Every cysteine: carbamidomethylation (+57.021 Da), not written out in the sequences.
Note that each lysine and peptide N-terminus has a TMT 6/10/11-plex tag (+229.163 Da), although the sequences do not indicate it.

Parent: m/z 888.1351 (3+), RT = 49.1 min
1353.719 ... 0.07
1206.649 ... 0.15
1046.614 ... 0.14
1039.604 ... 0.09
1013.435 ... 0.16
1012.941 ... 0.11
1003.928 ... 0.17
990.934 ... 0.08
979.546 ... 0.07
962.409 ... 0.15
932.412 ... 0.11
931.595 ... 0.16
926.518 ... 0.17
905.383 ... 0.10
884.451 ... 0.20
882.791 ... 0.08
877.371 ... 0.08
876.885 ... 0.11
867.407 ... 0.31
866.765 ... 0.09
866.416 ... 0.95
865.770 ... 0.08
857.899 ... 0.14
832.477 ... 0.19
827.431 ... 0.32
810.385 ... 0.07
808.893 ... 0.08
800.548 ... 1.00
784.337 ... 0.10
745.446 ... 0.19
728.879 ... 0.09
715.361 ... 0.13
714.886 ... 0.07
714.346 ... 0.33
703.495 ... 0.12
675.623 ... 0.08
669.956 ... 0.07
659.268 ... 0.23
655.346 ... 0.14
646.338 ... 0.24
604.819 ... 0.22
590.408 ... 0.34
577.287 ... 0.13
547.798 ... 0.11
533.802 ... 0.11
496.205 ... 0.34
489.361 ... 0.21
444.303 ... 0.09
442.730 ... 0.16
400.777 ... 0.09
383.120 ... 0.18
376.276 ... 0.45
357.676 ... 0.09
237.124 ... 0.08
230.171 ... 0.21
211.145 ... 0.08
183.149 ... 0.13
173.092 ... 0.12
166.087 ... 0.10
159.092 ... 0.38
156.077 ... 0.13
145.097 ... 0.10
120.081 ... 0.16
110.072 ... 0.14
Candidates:
* ESMHLGPLNTFCDMPLTIK 99%
Modifications: only the fixed ones; Monoisotopic mass: 2661.3734 Da; Mass error: +3.8 ppm; Matched intensity: 58%; Cleavages seen: 15 of 18; From protein: Pappalysin 2 (Pappa2, A0A0G2JU68); Location: 992-1010; Taxon: Rattus norvegicus
Assigned peaks: 110.072 = imm H | 120.081 = imm F | 183.149 = internal PL-CO | 211.145 = internal PL | 230.171 = intact tag | 357.676 = b4++ | 376.276 = y1 | 400.777 = y5++ | 442.730 = b6++ | 489.361 = y2 | 547.798 = b8++ | 577.287 = b3 | 590.408 = y3 | 604.819 = b9++ | 646.338 = b10-H2O++ | 655.346 = b10++ | 703.495 = y4 | 714.346 = b4 | 728.879 = b11++ | 800.548 = y5 | 808.893 = b12++ | 827.431 = b5 | 857.899 = b13-NH3++ | 866.416 = b13++ | 884.451 = b6 | 931.595 = y6 | 1046.614 = y7 | 1206.649 = y8 | 1353.719 = y9

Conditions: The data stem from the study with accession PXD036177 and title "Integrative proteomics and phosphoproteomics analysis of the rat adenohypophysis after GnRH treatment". Organism: Rattus norvegicus. Sample conditions: material: adenohypophysis; multiplexed conditions: negative control and GnRH (gonadorelin) treated. Digestion protease: trypsin. Tandem mass spectra were obtained on Q Exactive HF by means of HCD fragmentation.